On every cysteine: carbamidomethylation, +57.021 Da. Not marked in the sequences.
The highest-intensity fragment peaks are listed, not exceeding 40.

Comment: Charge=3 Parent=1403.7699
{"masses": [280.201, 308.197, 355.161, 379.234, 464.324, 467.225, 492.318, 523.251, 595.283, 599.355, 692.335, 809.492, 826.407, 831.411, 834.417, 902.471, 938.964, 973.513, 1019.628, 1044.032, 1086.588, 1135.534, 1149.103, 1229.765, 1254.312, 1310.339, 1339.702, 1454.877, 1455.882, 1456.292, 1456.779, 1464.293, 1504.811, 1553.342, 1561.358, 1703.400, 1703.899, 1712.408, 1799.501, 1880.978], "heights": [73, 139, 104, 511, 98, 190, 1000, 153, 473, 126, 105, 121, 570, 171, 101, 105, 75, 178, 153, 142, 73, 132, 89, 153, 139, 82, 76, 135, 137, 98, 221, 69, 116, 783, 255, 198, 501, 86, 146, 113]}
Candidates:
1. QLGGQQPPLALPPPPPLPLPLPLPQPPPPQPPADEQPEPR at M+1	low
Observed mass: 4208.288 Da (M+1 peak)
Fragment ions:
| m/z | ion |
|---|---|
| 308.197 | int(PPL) |
| 355.161 | int(EQP) |
| 379.234 | int(PPLA) |
| 467.225 | b5-NH3 |
| 492.318 | int(PPLAL) |
| 595.283 | b6-NH3 |
| 599.355 | int(PPPPPL) |
| 692.335 | b7-NH3 |
| 826.407 | y15 2+ |
| 902.471 | b9-NH3 |
| 938.964 | y17 2+ |
| 973.513 | b10-NH3 |
| 1044.032 | y19 2+ |
| 1086.588 | b11-NH3 |
| 1135.534 | y10 |
| 1149.103 | y21 2+ |
| 1456.292 | y27 2+ |
| 1504.811 | y28 2+ |
| 1553.342 | y29 2+ |

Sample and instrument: The sample material stems from Homo sapiens. Conditions of this sample: material: cells; strain: 143B.TK- and its rho0 derivative (mixed); method: SILAC labelling, Q Exactive; silac mix: rho0 cells versus parental 143B.TK- cells. The digest was prepared with trypsin. Fragmentation was done with HCD.